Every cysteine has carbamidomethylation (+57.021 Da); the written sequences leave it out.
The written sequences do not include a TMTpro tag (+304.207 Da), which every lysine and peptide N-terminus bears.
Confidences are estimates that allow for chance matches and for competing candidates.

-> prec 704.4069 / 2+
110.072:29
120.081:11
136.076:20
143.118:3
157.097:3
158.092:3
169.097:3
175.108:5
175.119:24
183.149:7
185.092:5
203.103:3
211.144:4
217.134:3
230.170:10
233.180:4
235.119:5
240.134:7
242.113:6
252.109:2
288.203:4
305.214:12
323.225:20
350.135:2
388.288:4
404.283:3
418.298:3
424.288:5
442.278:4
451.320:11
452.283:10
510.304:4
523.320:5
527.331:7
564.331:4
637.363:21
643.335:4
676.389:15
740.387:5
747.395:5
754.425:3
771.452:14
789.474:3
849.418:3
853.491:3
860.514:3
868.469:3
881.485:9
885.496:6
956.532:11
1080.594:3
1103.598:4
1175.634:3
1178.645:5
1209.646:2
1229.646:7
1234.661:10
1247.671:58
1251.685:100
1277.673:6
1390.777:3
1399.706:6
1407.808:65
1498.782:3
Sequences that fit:
1. FANPFPAAIR - 0.99
Monoisotopic mass: 1406.7995 Da
Share of listed intensity explained: 36%
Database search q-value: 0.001
Protein's organism: Python bivittatus
Observed mass: 1406.799 Da
Peak labels:
immonium F	120.081
y1-NH3	158.092
y1	175.119
internal PAA	240.134
y2	288.203
cleaved tag	305.214
a1	424.288
b1	452.283
y5-NH3	510.304
b2	523.320
y5	527.331
b3	637.363
y7-NH3	754.425
y7	771.452
a5	853.491
y8-NH3	868.469
b5	881.485
y8	885.496
y9	956.532
precursor	1407.808

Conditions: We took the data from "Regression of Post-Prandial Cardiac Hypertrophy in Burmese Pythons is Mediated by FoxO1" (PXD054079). Biological source: Python bivittatus. Experimental condition: material: heart ventricle tissue; mixed: pooled feeding timepoints (TMT multiplex). Peptides were generated by digestion with trypsin. The experiment used Q Exactive HF-X as its mass spectrometer. Note that fragments of known charge are reported as if singly charged.